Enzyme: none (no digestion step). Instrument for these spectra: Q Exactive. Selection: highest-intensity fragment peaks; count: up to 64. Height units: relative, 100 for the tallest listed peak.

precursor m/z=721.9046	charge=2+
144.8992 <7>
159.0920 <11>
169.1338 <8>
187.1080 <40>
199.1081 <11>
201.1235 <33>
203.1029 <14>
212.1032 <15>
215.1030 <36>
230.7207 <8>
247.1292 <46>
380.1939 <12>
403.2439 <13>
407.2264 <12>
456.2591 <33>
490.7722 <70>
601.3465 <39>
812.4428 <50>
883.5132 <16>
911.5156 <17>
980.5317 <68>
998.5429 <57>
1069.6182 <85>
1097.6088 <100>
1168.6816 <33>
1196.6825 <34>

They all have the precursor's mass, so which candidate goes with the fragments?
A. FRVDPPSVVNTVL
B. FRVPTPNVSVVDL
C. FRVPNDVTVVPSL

Candidate B.

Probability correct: 99%
Fragment assignments: 187.1080 int. VS | 199.1081 int. PT | 212.1032 int. PN | 215.1030 int. VD | 247.1292 y(2) | 403.2439 b(3) | 456.2591 b(8)++ | 490.7722 b(9)-H2O++ | 601.3465 b(5) | 812.4428 b(7) | 883.5132 a(8) | 911.5156 b(8) | 980.5317 b(9)-H2O | 998.5429 b(9) | 1069.6182 a(10) | 1097.6088 b(10) | 1168.6816 a(11) | 1196.6825 b(11)